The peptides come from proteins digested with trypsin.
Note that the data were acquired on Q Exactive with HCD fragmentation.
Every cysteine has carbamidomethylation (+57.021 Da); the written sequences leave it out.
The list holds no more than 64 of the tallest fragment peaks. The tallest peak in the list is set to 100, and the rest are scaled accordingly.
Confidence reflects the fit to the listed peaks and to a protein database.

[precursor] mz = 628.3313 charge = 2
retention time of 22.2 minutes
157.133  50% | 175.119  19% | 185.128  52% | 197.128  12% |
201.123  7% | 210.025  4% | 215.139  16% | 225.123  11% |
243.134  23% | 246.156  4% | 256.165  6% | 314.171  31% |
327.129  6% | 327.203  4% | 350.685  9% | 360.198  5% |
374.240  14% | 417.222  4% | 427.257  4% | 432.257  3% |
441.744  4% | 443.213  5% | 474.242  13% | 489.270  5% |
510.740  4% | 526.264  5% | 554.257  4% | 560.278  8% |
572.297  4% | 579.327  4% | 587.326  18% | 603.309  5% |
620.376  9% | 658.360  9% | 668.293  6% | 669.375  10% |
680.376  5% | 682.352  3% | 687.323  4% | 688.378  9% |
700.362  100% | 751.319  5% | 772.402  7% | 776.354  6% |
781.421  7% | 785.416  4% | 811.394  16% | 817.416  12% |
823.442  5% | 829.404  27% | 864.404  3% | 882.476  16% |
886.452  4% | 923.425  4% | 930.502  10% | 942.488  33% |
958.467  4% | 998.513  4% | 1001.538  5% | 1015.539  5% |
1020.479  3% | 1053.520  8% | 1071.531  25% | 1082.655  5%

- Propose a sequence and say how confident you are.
  ALELEPNDGGIK
Match confidence: high
Other possibilities: none close

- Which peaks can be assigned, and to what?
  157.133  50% a2 | 175.119  19% ? | 185.128  52% b2 | 197.128  12% ? |
201.123  7% ? | 210.025  4% ? | 215.139  16% internal LE-CO | 225.123  11% internal LE-H2O |
243.134  23% internal LE | 246.156  4% ? | 256.165  6% ? | 314.171  31% b3 |
327.129  6% internal PND | 327.203  4% ? | 350.685  9% y7 2+ | 360.198  5% ? |
374.240  14% y4 | 417.222  4% ? | 427.257  4% b4 | 432.257  3% ? |
441.744  4% ? | 443.213  5% ? | 474.242  13% ? | 489.270  5% y5 |
510.740  4% ? | 526.264  5% ? | 554.257  4% internal PNDGGI | 560.278  8% ? |
572.297  4% ? | 579.327  4% ? | 587.326  18% ? | 603.309  5% y6 |
620.376  9% ? | 658.360  9% ? | 668.293  6% ? | 669.375  10% ? |
680.376  5% ? | 682.352  3% y7-H2O | 687.323  4% ? | 688.378  9% ? |
700.362  100% y7 | 751.319  5% ? | 772.402  7% ? | 776.354  6% ? |
781.421  7% ? | 785.416  4% ? | 811.394  16% y8-H2O | 817.416  12% ? |
823.442  5% ? | 829.404  27% y8 | 864.404  3% b8-H2O | 882.476  16% ? |
886.452  4% ? | 923.425  4% ? | 930.502  10% ? | 942.488  33% y9 |
958.467  4% ? | 998.513  4% ? | 1001.538  5% ? | 1015.539  5% ? |
1020.479  3% ? | 1053.520  8% y10-H2O | 1071.531  25% y10 | 1082.655  5% ?
Apparently also in the isolation window: LAAALETAVGQGR, charge 2, m/z 628.85; its peaks: y1 175.119; b3 256.165; b4 327.203; y3 360.198; y4 417.222; y6 587.326; y7 688.378; y8 817.416; y9 930.502; y10 1001.538